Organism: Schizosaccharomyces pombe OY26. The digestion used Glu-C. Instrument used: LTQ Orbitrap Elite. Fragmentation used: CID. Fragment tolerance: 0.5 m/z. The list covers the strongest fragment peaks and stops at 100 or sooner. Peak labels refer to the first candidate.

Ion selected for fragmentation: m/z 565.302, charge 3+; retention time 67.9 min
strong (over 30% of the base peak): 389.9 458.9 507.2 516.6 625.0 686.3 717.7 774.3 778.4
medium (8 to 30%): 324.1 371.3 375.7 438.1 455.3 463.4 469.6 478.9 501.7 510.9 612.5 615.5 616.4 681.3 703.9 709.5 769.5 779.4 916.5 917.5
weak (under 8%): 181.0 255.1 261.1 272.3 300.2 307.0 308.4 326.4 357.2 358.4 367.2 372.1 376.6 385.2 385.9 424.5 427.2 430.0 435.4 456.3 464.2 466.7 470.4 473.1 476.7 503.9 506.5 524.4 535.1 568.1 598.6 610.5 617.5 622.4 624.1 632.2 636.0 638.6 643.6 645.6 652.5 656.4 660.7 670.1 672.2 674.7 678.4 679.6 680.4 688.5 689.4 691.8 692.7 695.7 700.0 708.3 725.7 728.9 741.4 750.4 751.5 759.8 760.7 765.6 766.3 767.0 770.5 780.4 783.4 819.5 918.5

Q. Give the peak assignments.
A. y2 = 261.1 | y5 = 688.5 | y6 = 819.5 | y7 = 916.5 | y7++ = 458.9 | y11++ = 686.3 | b2 = 324.1 | b6 = 778.4 | b6++ = 389.9 | b7++ = 438.1 | b11++ = 717.7 | b11+++ = 478.9 | b12++ = 774.3 | b12+++ = 516.6 | b10-H2O++ = 615.5 | b6 isotope = 779.4 | y7 isotope = 917.5

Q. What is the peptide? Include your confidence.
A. YC(cam)KRAVPMKIWIE 99%

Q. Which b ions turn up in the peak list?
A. b2, b6, b7, b11 and b12.

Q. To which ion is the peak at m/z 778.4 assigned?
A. m/z 778.4 is labelled b6, which refers to the first 6 residues (YCKRAV), charge 1+.

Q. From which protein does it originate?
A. Fructose-bisphosphate aldolase (fba1, P36580), residues 159 to 171.